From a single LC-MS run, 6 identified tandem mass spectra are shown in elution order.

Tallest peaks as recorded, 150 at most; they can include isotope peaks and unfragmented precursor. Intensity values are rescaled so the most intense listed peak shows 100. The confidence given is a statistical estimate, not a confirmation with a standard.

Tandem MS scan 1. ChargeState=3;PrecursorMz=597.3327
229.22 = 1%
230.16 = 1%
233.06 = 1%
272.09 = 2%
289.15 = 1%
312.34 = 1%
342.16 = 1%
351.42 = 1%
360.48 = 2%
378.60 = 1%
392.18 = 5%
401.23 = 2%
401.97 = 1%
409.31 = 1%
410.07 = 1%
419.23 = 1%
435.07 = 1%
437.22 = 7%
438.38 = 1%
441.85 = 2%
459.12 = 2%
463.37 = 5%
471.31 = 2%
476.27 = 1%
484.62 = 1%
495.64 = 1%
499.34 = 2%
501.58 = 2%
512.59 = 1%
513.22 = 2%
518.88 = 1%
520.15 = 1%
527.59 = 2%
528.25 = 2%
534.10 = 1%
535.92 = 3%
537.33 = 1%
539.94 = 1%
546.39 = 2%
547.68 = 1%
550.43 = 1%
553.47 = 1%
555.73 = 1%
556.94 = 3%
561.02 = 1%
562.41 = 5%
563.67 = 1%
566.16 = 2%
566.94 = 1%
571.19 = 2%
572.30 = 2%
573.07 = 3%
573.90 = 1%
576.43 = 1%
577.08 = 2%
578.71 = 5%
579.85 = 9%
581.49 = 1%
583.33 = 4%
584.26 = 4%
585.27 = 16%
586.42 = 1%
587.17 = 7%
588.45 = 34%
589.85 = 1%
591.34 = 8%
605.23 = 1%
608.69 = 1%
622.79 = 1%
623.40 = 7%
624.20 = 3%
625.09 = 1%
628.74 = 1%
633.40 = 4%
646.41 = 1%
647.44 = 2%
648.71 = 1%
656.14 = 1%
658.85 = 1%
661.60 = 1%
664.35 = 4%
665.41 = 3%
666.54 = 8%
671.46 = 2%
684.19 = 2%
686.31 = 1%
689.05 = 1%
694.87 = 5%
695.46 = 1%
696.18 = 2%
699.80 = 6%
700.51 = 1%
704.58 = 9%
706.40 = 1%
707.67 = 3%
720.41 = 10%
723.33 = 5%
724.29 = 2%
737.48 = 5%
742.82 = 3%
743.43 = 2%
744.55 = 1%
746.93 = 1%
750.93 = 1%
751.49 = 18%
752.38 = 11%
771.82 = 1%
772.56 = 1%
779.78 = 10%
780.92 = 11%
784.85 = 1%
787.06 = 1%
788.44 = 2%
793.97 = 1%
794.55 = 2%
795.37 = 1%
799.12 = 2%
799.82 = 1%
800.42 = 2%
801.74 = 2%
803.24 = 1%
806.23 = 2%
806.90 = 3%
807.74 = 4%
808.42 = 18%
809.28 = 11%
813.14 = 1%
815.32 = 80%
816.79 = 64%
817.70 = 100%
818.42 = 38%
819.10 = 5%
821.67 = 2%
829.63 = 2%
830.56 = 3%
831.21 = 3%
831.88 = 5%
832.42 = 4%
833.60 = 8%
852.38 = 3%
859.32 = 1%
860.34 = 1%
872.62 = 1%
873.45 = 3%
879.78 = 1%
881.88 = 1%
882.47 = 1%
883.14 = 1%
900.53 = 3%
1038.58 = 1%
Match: (tmtpro)-SAPSGPVR(me)SSSGLGGR (high, 90%)
Modifications: a TMTpro tag on the N-terminus and methylation on R8; Monoisotopic mass: 1788.9767 Da; From protein: RNA-binding motif protein, X chromosome (Rbmx, Q9WV02)
Assigned peaks: 392.18 (b1), 463.37 (b2), 591.34 (prec-H2O 3+), 633.40 (y7), 647.44 (b4), 664.35 (y14 2+), 666.54 (b11 2+), 694.87 (b12 2+), 704.58 (b5), 720.41 (y8), 751.49 (b13 2+), 779.78 (b14 2+), 808.42 (b15 2+), 900.53 (b7)

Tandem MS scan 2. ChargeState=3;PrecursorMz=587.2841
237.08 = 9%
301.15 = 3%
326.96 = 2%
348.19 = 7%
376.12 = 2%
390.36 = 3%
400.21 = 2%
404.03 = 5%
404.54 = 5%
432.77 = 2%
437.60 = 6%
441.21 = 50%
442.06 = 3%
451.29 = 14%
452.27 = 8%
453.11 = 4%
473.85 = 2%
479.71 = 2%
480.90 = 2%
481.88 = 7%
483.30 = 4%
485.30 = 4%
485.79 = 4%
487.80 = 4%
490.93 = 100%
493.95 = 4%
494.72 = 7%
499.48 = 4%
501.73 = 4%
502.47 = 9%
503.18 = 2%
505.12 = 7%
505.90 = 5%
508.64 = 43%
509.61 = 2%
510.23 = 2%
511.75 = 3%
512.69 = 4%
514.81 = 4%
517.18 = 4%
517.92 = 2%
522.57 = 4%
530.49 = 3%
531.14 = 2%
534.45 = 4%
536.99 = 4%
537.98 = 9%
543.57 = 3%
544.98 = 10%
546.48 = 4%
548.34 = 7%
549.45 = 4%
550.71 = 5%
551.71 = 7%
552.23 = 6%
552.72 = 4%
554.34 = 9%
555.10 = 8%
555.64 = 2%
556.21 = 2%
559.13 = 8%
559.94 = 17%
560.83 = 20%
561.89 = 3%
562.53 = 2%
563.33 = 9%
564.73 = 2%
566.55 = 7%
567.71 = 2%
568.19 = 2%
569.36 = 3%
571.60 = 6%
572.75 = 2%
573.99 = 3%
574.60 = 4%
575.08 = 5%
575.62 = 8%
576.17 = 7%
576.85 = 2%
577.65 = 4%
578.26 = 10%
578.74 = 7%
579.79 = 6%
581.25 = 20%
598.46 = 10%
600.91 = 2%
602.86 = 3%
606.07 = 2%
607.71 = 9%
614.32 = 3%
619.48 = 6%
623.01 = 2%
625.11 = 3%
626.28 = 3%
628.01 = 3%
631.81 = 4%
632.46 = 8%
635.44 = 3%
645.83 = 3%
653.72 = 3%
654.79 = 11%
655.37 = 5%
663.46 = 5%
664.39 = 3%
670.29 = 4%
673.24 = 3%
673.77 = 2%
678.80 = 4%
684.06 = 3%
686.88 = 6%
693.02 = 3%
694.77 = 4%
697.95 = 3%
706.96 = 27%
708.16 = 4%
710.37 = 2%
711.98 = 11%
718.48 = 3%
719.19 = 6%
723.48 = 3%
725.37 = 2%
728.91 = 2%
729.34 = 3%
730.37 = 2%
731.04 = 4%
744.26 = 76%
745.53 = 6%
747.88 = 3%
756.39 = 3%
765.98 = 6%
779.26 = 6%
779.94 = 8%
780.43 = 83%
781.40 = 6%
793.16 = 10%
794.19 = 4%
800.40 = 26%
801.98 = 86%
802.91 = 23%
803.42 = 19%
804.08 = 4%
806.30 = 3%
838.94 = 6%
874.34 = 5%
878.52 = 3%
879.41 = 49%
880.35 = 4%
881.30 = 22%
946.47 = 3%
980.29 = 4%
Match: (tmtpro)-VTC(cam)DVHYENYR (very high, 99%)
Modifications: a TMTpro tag on the N-terminus and carbamidomethylation on C3; Monoisotopic mass: 1758.8320 Da
Assigned peaks: 441.21 (y6 2+), 490.93 (y7 2+), 508.64 (b6 2+), 581.25 (y4), 654.79 (b8 2+), 711.98 (b9 2+), 744.26 (y5), 780.43 (b4), 781.40 (b4 isotope), 793.16 (b10 2+), 879.41 (b5), 880.35 (b5 isotope), 881.30 (y6)

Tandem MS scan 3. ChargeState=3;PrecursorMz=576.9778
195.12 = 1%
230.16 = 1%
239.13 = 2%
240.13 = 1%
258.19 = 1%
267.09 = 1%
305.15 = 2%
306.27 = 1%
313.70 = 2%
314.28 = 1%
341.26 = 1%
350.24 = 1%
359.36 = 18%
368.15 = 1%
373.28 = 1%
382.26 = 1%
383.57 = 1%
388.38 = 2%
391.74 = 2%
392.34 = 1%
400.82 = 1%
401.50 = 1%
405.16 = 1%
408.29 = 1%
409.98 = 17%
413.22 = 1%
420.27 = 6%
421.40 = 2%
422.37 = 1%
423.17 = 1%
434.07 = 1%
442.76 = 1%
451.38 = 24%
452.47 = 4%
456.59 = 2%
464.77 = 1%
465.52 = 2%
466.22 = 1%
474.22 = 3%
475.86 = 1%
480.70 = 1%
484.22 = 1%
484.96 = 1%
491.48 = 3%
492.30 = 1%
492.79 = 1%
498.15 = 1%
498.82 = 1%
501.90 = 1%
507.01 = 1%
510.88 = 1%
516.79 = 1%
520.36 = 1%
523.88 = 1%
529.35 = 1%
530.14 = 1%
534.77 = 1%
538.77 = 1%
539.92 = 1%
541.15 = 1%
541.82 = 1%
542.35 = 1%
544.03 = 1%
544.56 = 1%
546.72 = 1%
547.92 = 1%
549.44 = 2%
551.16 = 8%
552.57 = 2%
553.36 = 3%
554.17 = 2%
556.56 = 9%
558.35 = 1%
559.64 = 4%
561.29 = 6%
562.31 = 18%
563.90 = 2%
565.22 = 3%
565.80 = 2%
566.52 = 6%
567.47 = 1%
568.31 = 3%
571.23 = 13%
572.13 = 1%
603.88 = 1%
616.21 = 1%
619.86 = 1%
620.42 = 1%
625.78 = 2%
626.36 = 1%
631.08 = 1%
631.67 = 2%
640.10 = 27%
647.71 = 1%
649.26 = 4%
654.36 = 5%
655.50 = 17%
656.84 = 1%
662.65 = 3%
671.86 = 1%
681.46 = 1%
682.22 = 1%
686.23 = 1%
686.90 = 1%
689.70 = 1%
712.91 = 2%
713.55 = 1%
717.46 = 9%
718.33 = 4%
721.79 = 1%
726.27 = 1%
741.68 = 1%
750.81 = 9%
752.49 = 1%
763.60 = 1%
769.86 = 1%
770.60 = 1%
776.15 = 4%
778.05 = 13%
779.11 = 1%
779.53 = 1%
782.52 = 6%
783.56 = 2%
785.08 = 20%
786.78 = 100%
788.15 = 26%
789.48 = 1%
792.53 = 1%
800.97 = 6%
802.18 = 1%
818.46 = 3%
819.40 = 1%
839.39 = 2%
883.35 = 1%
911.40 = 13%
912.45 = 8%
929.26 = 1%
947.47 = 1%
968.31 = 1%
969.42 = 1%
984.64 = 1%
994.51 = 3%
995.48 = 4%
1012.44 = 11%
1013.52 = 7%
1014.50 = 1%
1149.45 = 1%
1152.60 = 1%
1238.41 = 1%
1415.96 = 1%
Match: (tmtpro)-WYQETHEK(tmtpro) (very high, 99%)
Modifications: a TMTpro tag on the N-terminus and a TMTpro tag on K8; Monoisotopic mass: 1727.9128 Da; From protein: Microtubule-associated protein 1B (Map1b, P14873)
Assigned peaks: 359.36 (y3 2+ or y6 3+), 409.98 (y4 2+), 451.38 (y1), 452.47 (y1 isotope), 474.22 (y5 2+), 491.48 (b1), 492.30 (b1 isotope), 562.31 (y2-H2O), 566.52 (b6-H2O 2+), 571.23 (prec-H2O 3+), 640.10 (b7 2+), 654.36 (b2), 717.46 (y3), 718.33 (y3 isotope), 782.52 (b3), 783.56 (b3 isotope), 818.46 (y4), 819.40 (y4 isotope), 911.40 (b4), 912.45 (b4 isotope), 994.51 (b5-H2O), 995.48 (b5-NH3), 1012.44 (b5), 1013.52 (b5 isotope)

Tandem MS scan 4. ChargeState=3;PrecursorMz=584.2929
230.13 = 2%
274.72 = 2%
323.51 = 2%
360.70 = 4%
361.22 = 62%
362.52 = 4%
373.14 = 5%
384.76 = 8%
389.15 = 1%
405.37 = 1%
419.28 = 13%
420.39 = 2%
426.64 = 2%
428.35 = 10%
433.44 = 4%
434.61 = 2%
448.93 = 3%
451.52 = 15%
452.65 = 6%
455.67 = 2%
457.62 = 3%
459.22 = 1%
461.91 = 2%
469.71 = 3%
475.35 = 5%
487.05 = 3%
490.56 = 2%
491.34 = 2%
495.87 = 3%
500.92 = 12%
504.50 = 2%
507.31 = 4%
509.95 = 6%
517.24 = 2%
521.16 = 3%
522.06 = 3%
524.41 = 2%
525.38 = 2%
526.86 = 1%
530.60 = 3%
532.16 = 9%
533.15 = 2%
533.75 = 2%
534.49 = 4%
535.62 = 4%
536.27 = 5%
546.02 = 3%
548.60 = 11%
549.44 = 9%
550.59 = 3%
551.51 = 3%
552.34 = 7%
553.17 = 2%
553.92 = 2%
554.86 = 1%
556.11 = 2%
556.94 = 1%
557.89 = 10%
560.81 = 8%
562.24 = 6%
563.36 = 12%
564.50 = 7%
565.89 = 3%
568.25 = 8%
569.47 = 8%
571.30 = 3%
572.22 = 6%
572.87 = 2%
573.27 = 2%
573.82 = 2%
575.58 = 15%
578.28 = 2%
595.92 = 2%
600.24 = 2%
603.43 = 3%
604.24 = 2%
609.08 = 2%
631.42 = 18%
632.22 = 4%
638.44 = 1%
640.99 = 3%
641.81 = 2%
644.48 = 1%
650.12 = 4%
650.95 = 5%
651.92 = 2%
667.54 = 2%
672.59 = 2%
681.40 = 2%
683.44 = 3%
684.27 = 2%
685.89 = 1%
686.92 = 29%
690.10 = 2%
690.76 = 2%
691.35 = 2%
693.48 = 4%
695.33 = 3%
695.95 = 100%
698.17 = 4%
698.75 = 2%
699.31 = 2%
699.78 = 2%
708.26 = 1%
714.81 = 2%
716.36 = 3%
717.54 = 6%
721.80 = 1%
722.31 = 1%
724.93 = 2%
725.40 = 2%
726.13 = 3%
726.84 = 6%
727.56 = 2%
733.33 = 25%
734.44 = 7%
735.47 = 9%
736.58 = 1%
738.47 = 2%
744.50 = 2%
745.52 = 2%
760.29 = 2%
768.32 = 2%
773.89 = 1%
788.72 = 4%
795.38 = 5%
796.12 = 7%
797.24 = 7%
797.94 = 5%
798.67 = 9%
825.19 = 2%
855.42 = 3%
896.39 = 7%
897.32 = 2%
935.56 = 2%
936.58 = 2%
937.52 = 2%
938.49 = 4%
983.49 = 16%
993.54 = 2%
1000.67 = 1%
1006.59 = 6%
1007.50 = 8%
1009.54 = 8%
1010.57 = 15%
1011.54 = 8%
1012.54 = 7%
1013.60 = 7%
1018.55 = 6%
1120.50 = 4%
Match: (tmtpro)-NIVHSYPC(cam)DWR (very high, 99%)
Modifications: a TMTpro tag on the N-terminus and carbamidomethylation on C8; Monoisotopic mass: 1749.8582 Da; From protein: Isoleucine--tRNA ligase, mitochondrial (Iars2, Q8BIJ6)
Assigned peaks: 361.22 (y2), 384.76 (b4 2+), 419.28 (b1), 420.39 (b1 isotope), 428.35 (b5 2+), 500.92 (b6-H2O 2+), 560.81 (y8 2+), 603.43 (a3), 631.42 (b3), 686.92 (b9-H2O 2+), 695.95 (b9 2+), 733.33 (y5), 734.44 (y5 isotope), 855.42 (b5), 896.39 (y6), 897.32 (y6 isotope), 983.49 (y7), 1018.55 (b6), 1120.50 (y8)

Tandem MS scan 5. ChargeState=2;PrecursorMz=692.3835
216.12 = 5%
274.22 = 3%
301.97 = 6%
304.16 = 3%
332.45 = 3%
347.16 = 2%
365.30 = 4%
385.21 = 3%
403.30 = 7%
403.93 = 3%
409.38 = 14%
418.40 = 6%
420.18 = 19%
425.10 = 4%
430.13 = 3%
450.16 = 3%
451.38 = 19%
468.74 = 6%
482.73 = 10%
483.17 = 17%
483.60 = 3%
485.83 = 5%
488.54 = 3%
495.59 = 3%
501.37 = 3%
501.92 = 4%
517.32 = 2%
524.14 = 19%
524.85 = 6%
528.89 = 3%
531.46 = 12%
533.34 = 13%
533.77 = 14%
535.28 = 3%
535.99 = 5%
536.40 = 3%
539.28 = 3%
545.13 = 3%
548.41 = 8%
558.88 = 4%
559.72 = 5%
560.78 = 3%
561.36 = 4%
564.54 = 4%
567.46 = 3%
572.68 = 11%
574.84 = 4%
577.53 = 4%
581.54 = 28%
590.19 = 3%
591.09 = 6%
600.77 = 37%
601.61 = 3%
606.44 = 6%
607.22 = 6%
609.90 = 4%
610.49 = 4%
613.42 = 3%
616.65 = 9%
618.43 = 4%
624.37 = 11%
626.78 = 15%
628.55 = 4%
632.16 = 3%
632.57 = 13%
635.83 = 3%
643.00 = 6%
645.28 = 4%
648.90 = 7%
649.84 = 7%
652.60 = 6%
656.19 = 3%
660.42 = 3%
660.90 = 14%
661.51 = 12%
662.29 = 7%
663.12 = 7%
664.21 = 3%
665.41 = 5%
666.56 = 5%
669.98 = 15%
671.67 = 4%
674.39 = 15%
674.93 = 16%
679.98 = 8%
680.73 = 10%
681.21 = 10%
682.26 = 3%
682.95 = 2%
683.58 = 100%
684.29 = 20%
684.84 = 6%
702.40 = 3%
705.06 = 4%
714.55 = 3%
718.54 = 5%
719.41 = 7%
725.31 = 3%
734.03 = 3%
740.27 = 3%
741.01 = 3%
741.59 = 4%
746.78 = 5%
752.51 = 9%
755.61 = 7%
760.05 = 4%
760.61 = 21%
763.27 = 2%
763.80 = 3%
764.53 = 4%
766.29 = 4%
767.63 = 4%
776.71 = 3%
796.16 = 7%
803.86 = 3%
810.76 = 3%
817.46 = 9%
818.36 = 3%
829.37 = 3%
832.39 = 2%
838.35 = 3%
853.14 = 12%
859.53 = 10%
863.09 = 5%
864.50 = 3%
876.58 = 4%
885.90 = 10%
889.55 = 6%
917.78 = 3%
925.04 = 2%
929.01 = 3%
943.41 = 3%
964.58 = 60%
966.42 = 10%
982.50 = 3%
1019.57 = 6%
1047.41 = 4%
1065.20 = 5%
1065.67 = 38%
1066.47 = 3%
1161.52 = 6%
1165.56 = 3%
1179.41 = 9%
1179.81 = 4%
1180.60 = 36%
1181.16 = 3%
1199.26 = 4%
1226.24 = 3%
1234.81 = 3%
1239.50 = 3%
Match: (tmtpro)-LLTQGFTNW (very high, 99%)
Modifications: a TMTpro tag on the N-terminus; Monoisotopic mass: 1382.7519 Da
Assigned peaks: 418.40 (b1), 420.18 (y3), 531.46 (b2), 624.37 (y5), 632.57 (b3), 683.58 (prec-H2O 2+), 752.51 (y6), 760.61 (b4), 817.46 (b5), 818.36 (b5 isotope), 964.58 (b6), 966.42 (y8), 1065.67 (b7), 1179.81 (b8)

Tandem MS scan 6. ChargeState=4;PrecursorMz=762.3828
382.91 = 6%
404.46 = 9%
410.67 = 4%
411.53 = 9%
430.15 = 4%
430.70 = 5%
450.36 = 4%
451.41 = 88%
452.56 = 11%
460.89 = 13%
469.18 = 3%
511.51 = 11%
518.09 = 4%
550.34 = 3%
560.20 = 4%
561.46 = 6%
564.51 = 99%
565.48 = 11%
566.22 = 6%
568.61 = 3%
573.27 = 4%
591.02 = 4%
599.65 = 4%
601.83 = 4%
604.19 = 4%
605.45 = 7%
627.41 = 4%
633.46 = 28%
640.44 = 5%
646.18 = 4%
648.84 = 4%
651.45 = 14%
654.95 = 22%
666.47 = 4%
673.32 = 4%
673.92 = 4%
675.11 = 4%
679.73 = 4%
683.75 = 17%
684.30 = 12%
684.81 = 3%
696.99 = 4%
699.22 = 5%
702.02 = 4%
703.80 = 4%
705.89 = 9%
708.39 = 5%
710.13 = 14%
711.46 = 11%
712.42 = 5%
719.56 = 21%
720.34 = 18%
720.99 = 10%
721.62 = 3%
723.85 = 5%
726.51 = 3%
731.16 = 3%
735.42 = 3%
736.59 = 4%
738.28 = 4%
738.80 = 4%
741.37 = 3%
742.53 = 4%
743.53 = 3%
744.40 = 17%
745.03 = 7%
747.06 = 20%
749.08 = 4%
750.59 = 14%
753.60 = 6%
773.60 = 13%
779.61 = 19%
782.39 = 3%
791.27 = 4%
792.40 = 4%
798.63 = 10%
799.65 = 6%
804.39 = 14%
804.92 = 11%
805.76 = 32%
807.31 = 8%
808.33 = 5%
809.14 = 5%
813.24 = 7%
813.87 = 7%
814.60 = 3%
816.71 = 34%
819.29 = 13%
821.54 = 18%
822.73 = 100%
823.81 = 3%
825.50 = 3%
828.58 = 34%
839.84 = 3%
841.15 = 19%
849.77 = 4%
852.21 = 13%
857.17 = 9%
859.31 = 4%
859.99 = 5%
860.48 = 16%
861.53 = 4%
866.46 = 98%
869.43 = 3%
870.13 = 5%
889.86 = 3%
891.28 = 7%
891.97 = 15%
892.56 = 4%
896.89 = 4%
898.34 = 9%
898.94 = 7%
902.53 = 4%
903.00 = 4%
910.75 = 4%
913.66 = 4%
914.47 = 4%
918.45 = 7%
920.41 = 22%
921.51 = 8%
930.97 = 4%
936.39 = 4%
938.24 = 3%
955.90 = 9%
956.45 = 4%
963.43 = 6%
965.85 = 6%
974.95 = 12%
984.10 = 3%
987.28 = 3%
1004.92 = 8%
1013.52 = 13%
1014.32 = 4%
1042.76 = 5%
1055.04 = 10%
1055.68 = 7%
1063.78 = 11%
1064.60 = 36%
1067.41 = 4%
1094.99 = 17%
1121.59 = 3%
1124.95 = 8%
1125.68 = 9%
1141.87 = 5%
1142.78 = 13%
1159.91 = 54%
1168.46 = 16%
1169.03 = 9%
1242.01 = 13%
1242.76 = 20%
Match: (tmtpro)-VSC(cam)LGVTDDGMAVATGSWDSFLK(tmtpro) + a sodium ion in place of a proton (+21.982 Da) (site open) (high, 90%)
Assigned peaks: 404.46 (b1), 451.41 (y1), 452.56 (y1 isotope), 564.51 (y2), 565.48 (y2 isotope), 633.46 (b3-H2O or y8 2+), 651.45 (b3), 711.46 (y3), 712.42 (y3 isotope), 719.56 (y10 2+), 747.06 (b12-H2O 2+), 798.63 (y4), 799.65 (y4 isotope), 805.76 (b13 2+), 821.54 (b5), 841.15 (b14 2+), 920.41 (b6 or b16 2+), 955.90 (y15 2+), 1013.52 (y16 2+), 1121.59 (y6), 1159.91 (b20-H2O 2+)

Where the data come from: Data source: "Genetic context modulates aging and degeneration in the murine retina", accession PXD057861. The sample was taken from Mus musculus. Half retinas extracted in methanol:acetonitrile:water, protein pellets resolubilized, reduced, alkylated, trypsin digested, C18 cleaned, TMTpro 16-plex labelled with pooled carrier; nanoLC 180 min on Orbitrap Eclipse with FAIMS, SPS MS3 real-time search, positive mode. Sample conditions: material: retina; mixed conditions: nine mouse strains at 4, 12 and 18 months, both sexes, plus pooled carrier channel. Proteins were subjected to digestion with trypsin. Fragment spectra were generated by CID and measured on Orbitrap Eclipse. Fragment tolerance: 0.5 m/z.